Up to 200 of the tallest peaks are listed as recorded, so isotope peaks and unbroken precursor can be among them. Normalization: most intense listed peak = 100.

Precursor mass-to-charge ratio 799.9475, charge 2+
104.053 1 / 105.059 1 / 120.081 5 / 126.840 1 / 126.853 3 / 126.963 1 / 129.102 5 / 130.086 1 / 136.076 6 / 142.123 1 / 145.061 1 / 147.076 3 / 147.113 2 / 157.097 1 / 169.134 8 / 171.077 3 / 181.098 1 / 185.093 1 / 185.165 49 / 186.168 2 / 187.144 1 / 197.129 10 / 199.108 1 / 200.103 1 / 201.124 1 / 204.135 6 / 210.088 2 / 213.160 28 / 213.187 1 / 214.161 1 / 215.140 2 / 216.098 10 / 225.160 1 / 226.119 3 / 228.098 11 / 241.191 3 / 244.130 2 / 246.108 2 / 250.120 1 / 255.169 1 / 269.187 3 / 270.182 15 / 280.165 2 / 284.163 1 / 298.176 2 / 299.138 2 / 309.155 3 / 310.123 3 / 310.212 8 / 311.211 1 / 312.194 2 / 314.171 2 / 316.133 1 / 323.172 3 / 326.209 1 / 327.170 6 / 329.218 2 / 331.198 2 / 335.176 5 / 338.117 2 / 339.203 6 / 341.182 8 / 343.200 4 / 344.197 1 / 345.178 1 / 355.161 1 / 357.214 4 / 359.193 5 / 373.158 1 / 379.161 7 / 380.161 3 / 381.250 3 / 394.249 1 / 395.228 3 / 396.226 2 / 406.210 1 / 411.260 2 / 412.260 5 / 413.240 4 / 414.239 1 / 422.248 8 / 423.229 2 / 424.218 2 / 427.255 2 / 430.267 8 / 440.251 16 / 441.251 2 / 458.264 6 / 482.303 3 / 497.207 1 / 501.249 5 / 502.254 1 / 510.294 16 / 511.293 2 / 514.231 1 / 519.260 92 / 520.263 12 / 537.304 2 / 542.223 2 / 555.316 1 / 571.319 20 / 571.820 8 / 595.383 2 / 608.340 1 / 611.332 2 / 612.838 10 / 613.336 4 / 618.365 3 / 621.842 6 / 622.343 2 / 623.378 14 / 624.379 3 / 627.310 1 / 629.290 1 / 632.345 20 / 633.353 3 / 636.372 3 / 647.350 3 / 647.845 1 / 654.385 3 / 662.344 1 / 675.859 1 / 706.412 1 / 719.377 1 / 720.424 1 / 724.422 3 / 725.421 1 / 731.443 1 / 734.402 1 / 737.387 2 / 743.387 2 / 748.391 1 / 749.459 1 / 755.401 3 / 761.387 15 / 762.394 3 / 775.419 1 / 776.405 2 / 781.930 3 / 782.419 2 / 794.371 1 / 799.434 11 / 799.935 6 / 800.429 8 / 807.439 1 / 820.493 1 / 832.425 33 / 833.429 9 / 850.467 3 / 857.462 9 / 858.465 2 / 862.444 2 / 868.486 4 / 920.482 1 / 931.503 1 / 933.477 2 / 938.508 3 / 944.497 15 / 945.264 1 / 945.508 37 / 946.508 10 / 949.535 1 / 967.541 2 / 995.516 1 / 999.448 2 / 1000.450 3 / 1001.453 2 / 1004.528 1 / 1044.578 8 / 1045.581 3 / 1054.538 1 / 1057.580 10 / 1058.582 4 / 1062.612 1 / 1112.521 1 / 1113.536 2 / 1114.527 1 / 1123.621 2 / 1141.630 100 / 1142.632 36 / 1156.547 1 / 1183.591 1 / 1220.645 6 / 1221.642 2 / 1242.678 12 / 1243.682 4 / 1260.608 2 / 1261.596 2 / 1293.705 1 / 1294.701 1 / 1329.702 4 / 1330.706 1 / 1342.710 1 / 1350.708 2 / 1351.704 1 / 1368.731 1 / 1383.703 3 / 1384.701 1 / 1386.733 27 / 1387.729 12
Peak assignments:
  147.11 y1 +K
  204.14 y2 +G
  335.18 y3 +M
  519.26 y5 +PS
  632.35 y6 +I
  761.39 y7 +E
  832.43 y8 +A
  945.51 y9 +L
  1044.58 y10 +V
  1141.63 y11 +P
  571.32 y11²⁺
  1242.68 y12 +T
  621.84 y12²⁺
  1329.70 y13 +S
  1386.73 y14 +G
  213.16 b2 +LV
  270.18 b3 +G
  357.21 b4 +S
  458.26 b5 +T
  555.32 b6 +P
  654.39 b7 +V
  967.54 b10 +LAE
  129.10 y1-H2O
  130.09 y1-NH3
  501.25 y5-H2O
  1123.62 y11-H2O
  612.84 y12-H2O²⁺
  1368.73 y14-H2O
  734.40 y15-H2O²⁺
  339.20 b4-H2O
  440.25 b5-H2O
  537.30 b6-H2O
  636.37 b7-H2O
  749.46 b8-H2O
  820.49 b9-H2O
  949.54 b10-H2O
  1062.61 b11-H2O
  185.17 a2
  329.22 a4
  430.27 a5
  145.06 int. GS
  157.10 int. VG
  169.13 int. PV-CO
  181.10 int. TP-H2O
  185.09 int. PS
  197.13 int. PV
  199.11 int. TP
  226.12 int. VGS-H2O
  228.10 int. GST-H2O
  244.13 int. VGS
  246.11 int. GST
  280.17 int. TPV-H2O
  298.18 int. TPV
  310.21 int. PVL
  314.17 int. LAE
  316.13 int. PSM
  345.18 int. VGST
  373.16 int. PSMG
  381.25 int. PVLA
  411.26 int. TPVL
  413.24 int. VLAE
  427.26 int. LAEI
  510.29 int. PVLAE
  623.38 int. PVLAEI
  104.05 imm. M
  186.17 a2+i
  441.25 b5-H2O+i
  502.25 y5-H2O+i
  511.29 int. PVLAE+i
  520.26 y5+i
  571.82 y11²⁺+i
  613.34 y12-H2O²⁺+i
  622.34 y12²⁺+i
  624.38 int. PVLAEI+i
  633.35 y6+i
  762.39 y7+i
  833.43 y8+i
  946.51 y9+i
  1045.58 y10+i
  1142.63 y11+i
  1243.68 y12+i
  1330.71 y13+i
  1387.73 y14+i
Hits:
1. LVGSTPVLAEIPSMGK [very strong]
Chemical formula: C71H123N17O22S
Mass error: +3.4 ppm
Share of listed intensity explained: 72%
Backbone bonds with an ion: 13 of 15
Neutral mass: 1597.880 Da
Probable co-eluting peptide: TNYYISPQIWASR (2+), giving b2 216.10, b3 379.16, b4 542.22, y7 857.46, y8 944.50, y9 1057.58, y10 1220.65, y11 1383.70

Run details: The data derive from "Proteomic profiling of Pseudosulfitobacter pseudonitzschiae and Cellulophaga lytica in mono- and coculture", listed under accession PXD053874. The study covers Cellulophaga lytica and Pseudosulfitobacter pseudonitzschiae. The study examines how coculture on agar affects the proteomes of the marine bacteria Pseudosulfitobacter pseudonitzschiae SW and Cellulophaga lytica PlyA2, which interact through microbial hitchhiking. Monocultures of each strain and cocultures were grown on rich marine agar, with four biological replicate plates per condition, and analysed by label-free shotgun proteomics. Proteins were subjected to digestion with trypsin. Which instrument and fragmentation? Orbitrap Exploris 480 and HCD.